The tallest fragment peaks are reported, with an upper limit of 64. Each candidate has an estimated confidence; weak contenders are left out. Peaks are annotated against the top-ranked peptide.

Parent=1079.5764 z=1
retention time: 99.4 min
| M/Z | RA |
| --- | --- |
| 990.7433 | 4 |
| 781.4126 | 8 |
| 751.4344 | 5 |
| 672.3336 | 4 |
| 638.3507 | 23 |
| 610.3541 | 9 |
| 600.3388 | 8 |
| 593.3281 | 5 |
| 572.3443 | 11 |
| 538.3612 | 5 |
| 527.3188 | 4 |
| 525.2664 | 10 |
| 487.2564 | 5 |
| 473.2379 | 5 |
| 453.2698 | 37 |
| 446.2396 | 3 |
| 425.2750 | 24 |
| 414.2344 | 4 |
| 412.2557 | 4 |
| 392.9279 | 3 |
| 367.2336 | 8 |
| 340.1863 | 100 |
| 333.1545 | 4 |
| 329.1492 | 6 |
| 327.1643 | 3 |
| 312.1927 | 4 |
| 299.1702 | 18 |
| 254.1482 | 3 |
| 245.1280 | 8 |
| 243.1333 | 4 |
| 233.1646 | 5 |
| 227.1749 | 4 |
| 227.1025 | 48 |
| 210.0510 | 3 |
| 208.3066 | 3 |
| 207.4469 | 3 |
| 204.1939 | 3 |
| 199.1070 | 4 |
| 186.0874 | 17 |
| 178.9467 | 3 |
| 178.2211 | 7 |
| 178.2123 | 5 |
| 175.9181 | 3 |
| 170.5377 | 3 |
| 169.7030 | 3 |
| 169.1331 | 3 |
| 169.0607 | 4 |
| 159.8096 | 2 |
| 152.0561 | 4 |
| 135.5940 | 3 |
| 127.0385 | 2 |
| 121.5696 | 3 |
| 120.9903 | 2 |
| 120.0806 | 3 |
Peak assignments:
- 329.15: y2
- 781.41: y6
- 186.09: b2
- 299.17: b3
- 525.27: b5
- 638.35: b6
- 751.43: b7
- 610.35: a6
- 120.08: imm. F
Suggested sequence: GQIPEIIFY
ID confidence: 0.65
Not ruled out: GQIPELIFY [0.35]
Precursor neutral mass: 1078.569 Da

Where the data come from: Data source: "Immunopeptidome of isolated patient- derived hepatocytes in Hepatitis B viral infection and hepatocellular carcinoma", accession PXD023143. The sample was taken from Homo sapiens. Sample conditions: extract: HLA-I bound peptides (immunoprecipitation). Sample preparation did not include digestion with a protease. The peptide ions were fragmented by HCD; the mass spectrometer was Orbitrap Fusion Lumos.